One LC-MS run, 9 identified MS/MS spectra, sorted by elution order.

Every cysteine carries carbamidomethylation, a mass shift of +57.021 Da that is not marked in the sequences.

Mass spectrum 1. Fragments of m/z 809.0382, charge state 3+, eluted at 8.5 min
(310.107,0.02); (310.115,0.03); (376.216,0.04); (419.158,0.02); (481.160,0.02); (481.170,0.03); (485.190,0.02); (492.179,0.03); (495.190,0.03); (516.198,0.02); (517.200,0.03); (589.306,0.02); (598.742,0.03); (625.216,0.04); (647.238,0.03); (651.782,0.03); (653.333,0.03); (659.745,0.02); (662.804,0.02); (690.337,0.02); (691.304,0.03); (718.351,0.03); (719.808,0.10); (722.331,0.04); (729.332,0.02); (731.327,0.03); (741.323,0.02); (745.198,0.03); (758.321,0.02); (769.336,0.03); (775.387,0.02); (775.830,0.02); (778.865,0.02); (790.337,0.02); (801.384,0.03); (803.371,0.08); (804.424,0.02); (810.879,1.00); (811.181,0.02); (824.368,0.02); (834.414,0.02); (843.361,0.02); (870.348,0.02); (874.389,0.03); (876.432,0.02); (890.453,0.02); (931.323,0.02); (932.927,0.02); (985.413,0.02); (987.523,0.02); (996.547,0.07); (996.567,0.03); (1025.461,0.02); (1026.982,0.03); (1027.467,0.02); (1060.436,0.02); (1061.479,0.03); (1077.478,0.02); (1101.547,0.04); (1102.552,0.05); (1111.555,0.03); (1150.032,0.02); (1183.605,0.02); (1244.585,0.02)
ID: KDEGEGAAGAGDHKDPSLGAGEAASK [very likely, 90%]
Peak labels: 376.216 -> y4 | 690.337 -> y8 | 890.453 -> y10 | 987.523 -> y11 | 1102.552 -> y12 | 834.414 -> y18^2 | 1026.982 -> y23^2 | 758.321 -> b8 | 719.808 -> b15^2 | 1025.461 -> b22^2 | 803.371 -> prec-17^3

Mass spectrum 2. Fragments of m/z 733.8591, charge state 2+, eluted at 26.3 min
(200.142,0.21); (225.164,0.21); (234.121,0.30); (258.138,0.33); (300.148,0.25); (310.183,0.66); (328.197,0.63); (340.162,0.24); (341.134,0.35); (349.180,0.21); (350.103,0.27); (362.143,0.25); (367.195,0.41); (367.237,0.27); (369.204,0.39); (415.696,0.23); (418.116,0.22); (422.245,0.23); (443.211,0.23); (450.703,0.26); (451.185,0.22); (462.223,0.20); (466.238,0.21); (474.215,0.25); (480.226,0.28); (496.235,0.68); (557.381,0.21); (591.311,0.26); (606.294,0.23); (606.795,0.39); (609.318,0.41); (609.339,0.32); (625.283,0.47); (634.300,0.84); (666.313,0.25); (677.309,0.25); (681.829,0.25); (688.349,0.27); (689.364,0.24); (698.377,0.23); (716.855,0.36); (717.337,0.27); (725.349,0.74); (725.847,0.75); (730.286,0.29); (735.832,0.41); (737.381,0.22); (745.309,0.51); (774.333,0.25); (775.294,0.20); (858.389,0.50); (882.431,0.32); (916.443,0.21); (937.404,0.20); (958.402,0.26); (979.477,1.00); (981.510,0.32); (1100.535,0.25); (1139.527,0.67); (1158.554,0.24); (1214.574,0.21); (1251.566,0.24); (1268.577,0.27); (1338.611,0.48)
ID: KAQCPCILEGYK [near certain, 99%]
Peak labels: 367.195 -> y3 | 496.235 -> y4 | 609.318 -> y5 | 882.431 -> y7 | 979.477 -> y8 | 1139.527 -> y9 | 634.300 -> y10^2 | 1338.611 -> y11 | 200.142 -> b2 | 328.197 -> b3 | 745.309 -> b6 | 858.389 -> b7 | 1100.535 -> b9 | 591.311 -> y5-18 | 625.283 -> y10-18^2 | 310.183 -> b3-18 | 725.349 -> prec-17^2 | 418.116 -> int(CPC) | 725.847 -> prec-17^2+i

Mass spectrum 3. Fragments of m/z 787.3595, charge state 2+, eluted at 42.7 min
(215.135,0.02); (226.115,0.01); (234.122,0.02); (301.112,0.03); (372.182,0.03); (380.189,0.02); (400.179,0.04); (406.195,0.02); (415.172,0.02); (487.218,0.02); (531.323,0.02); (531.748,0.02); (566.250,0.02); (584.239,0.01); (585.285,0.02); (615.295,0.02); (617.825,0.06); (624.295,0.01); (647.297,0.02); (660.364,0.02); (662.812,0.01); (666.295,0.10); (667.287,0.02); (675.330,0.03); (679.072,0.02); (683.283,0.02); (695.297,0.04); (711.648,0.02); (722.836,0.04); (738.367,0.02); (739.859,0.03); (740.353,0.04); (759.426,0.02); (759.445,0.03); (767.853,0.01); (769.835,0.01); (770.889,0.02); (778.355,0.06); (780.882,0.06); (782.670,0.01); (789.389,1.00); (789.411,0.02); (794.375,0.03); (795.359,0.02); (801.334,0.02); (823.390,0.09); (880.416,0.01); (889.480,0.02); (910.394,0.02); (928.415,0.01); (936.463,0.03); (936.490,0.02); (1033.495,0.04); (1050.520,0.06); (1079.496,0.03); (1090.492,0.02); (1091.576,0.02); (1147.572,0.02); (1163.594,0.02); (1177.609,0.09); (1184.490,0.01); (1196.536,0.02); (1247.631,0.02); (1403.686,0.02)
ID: EIHDGLDFYYSSK [very likely, 90%]
Peak labels: 647.297 -> y5 | 794.375 -> y6 | 1079.496 -> y9 | 666.295 -> y11^2 | 722.836 -> y12^2 | 380.189 -> b3 | 1090.492 -> b9 | 531.748 -> y9-17^2 | 215.135 -> a2 | 778.355 -> prec-18^2

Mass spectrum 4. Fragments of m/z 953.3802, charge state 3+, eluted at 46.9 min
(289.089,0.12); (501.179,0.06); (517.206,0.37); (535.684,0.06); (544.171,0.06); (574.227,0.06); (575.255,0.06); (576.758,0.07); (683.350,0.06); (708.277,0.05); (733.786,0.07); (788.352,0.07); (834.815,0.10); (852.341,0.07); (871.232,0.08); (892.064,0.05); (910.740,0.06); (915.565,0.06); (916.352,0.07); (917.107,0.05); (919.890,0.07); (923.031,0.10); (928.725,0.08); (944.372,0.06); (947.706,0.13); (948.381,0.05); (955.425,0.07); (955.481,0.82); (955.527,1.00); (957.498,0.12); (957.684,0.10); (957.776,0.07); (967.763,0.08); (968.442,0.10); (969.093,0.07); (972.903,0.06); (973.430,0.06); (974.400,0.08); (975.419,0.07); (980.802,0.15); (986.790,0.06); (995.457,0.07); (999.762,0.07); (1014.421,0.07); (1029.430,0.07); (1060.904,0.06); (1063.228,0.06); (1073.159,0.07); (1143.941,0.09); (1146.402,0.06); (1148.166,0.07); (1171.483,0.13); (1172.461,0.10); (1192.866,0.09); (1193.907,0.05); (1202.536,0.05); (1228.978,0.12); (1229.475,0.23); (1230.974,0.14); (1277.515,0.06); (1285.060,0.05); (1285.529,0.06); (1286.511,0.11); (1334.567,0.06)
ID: CGALDGPCSCHPTCSGLGTCCLDFR [very likely, 90%]
Peak labels: 1014.421 -> y17^2 | 1171.483 -> y20^2 | 1228.978 -> y21^2 | 1285.529 -> y22^2 | 517.206 -> b5 | 574.227 -> b6 | 944.372 -> b18^2 | 852.341 -> y6-18 | 947.706 -> prec-17^3 | 1229.475 -> y21^2+i

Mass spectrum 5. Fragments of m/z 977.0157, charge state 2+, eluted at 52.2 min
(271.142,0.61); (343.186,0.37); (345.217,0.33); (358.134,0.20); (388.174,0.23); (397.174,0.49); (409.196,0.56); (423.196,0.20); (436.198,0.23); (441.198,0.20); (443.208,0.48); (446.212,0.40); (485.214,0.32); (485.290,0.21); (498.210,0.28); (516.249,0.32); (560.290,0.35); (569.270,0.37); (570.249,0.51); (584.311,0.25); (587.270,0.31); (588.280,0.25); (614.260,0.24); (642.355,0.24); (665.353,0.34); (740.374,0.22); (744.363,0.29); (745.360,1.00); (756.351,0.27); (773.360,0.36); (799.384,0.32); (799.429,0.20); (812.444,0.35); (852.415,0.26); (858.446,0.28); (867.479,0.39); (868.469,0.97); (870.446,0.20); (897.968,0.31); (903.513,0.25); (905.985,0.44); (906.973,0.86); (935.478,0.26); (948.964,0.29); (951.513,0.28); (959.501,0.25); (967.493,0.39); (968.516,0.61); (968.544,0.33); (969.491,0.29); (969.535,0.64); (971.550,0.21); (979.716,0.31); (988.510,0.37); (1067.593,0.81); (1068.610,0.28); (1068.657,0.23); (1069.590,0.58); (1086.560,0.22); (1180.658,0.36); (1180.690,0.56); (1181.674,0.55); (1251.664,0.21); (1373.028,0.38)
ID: AAQSTGAWIVTGGLHTGIGR [very likely, 90%]
Peak labels: 867.479 -> y9 | 968.516 -> y10 | 1067.593 -> y11 | 1180.690 -> y12 | 905.985 -> y18^2 | 271.142 -> b3 | 516.249 -> b6 | 587.270 -> b7 | 773.360 -> b8 | 1086.560 -> b11 | 485.290 -> y5-18 | 951.513 -> y10-17 | 569.270 -> b7-18 | 570.249 -> b7-17 | 967.493 -> b10-18 | 745.360 -> a8

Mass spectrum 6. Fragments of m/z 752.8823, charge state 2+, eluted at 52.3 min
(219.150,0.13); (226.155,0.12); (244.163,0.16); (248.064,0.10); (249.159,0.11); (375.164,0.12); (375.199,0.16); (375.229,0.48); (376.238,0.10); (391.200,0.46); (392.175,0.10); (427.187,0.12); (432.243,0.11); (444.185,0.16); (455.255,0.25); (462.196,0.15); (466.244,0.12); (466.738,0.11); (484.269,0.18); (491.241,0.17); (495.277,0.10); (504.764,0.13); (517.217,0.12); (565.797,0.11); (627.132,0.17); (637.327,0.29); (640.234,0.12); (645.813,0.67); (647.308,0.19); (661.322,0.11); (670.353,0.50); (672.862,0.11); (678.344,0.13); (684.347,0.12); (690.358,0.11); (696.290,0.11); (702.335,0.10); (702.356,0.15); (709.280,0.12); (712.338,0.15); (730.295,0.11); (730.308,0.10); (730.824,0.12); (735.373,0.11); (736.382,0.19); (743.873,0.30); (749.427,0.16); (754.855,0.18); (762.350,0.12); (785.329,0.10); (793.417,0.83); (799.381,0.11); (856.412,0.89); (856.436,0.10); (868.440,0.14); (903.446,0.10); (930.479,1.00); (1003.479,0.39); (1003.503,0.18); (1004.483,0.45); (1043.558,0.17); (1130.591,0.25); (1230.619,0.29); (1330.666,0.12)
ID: TLCSLHGVFDLSR [near certain, 99%]
Peak labels: 375.229 -> y3 | 637.327 -> y5 | 736.382 -> y6 | 793.417 -> y7 | 930.479 -> y8 | 1043.558 -> y9 | 1130.591 -> y10 | 565.797 -> y10^2 | 645.813 -> y11^2 | 702.356 -> y12^2 | 375.164 -> b3 | 462.196 -> b4 | 712.338 -> b6 | 868.440 -> b8 | 1330.666 -> b12 | 444.185 -> b4-18 | 684.347 -> a6 | 743.873 -> prec-18^2

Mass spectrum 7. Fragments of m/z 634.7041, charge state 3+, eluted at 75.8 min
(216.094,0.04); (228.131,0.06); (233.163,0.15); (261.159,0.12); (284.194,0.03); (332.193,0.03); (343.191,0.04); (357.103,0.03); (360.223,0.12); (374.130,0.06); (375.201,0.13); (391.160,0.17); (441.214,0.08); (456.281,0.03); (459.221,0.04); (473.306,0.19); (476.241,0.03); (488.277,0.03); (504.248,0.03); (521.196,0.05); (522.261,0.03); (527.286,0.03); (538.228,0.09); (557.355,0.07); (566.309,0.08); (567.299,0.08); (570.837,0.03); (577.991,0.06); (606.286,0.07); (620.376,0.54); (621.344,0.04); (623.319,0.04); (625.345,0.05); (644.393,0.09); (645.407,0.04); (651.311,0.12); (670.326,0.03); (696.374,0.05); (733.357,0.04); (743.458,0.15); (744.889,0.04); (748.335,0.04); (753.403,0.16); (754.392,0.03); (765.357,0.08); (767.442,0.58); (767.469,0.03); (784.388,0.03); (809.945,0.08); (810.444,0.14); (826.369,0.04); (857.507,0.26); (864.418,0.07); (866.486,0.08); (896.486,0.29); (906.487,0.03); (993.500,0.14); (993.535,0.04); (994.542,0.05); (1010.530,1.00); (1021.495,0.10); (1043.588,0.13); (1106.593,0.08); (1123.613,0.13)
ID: GLLINFIHHNWPSLLK [very likely, 90%]
Peak labels: 557.355 -> y5 | 743.458 -> y6 | 994.542 -> y8 | 566.309 -> y9^2 | 696.374 -> y11^2 | 753.403 -> y12^2 | 809.945 -> y13^2 | 866.486 -> y14^2 | 577.991 -> y14^3 | 284.194 -> b3 | 744.889 -> y12-17^2 | 810.444 -> y13^2+i

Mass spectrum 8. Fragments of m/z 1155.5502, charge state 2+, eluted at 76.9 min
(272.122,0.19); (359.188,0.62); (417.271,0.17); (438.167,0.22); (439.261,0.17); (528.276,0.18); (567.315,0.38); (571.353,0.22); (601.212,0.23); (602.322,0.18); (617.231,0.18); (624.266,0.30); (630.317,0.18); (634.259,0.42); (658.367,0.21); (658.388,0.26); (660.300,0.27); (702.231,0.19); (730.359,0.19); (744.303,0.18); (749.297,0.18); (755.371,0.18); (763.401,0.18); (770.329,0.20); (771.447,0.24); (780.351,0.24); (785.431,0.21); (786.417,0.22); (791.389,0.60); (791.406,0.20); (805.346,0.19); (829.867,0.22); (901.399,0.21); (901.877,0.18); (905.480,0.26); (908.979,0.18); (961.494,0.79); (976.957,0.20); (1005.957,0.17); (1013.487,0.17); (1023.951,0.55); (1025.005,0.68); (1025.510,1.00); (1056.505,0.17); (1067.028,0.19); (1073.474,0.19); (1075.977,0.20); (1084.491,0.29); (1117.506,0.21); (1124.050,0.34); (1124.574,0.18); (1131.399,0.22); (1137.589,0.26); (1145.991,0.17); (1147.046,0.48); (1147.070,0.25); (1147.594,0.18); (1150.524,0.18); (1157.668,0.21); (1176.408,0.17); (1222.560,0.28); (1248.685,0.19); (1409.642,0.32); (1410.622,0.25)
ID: NM(+15.99)PFQDGQEFELSISVLPDK [very likely, 90%]
Peak labels: 359.188 -> y3 | 571.353 -> y5 | 658.367 -> y6 | 771.447 -> y7 | 1025.005 -> y18^2 | 634.259 -> b5 | 749.297 -> b6 | 617.231 -> b5-17 | 1147.046 -> prec-17^2 | 1025.510 -> y18^2+i

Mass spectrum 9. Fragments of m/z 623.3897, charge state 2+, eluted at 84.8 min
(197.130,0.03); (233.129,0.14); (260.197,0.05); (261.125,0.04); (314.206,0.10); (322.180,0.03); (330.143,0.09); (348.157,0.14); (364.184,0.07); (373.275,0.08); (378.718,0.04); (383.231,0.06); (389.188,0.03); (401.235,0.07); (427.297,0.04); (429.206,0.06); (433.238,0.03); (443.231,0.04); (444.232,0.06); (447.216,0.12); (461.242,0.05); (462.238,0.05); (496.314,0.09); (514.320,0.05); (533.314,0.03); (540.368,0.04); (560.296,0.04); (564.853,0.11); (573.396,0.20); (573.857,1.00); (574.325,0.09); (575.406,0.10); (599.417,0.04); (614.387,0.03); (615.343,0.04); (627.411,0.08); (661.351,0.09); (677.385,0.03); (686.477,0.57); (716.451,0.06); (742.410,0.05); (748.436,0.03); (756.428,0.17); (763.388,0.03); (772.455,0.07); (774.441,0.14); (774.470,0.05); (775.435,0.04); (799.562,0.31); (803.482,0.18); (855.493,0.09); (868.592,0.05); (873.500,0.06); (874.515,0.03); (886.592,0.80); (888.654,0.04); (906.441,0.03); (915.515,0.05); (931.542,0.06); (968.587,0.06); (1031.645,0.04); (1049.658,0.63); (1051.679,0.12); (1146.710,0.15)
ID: VPYSIISLLLK [near certain, 99%]
Peak labels: 260.197 -> y2 | 373.275 -> y3 | 573.396 -> y5 | 686.477 -> y6 | 799.562 -> y7 | 886.592 -> y8 | 1049.658 -> y9 | 1146.710 -> y10 | 573.857 -> y10^2 | 197.130 -> b2 | 447.216 -> b4 | 873.500 -> b8 | 868.592 -> y8-18 | 1031.645 -> y9-18 | 564.853 -> y10-18^2 | 429.206 -> b4-18 | 742.410 -> b7-18 | 855.493 -> b8-18 | 968.587 -> b9-18 | 614.387 -> prec-18^2 | 314.206 -> int(SII) | 330.143 -> int(PYS-18) | 348.157 -> int(PYS) | 364.184 -> int(YSI) | 401.235 -> int(SIIS) | 574.325 -> int(PYSII) | 661.351 -> int(PYSIIS)

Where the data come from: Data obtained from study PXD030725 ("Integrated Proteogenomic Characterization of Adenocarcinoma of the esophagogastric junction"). Sample from Homo sapiens. The sample: material: esophagogastric junction tissue. Proteins were cut into peptides with trypsin. Instrument of acquisition: autoflex.